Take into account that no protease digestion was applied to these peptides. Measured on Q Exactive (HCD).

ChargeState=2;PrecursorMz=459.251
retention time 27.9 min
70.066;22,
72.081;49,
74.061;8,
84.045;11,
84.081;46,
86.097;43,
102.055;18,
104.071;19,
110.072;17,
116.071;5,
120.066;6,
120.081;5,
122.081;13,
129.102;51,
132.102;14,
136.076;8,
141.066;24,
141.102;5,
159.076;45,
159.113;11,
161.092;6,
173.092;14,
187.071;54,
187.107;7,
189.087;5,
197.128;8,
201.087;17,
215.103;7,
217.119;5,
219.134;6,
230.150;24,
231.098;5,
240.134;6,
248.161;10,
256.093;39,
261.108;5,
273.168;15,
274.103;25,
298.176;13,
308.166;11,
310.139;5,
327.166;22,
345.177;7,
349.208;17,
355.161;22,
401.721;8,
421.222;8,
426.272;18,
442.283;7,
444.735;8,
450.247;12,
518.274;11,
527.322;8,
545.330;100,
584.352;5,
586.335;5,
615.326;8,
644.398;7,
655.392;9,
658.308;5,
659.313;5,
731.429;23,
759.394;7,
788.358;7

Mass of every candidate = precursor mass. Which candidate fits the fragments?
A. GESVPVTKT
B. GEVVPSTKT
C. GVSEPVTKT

GESVPVTKT, choice A.

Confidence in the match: high, 99%
Fragment ions: 545.330 is y(5), 187.071 is b(2), 72.081 is imm V, 84.081 is imm K-NH3, 159.076 is a(2), 256.093 is b(3)-H2O, 274.103 is b(3), 230.150 is y(2)-H2O, 731.429 is y(7), 70.066 is imm P, 355.161 is b(4)-H2O, 102.055 is y(1)-H2O, 426.272 is int(PVTK), 349.208 is y(3), 273.168 is y(5)^2+, 298.176 is int(PVT), 450.247 is parent-H2O^2+, 84.045 is imm E-H2O, 159.113 is int(SV-CO), 248.161 is y(2), 74.061 is imm T, 197.128 is int(VP), 527.322 is y(5)-H2O, 187.107 is int(SV), 644.398 is y(6), 120.066 is y(1)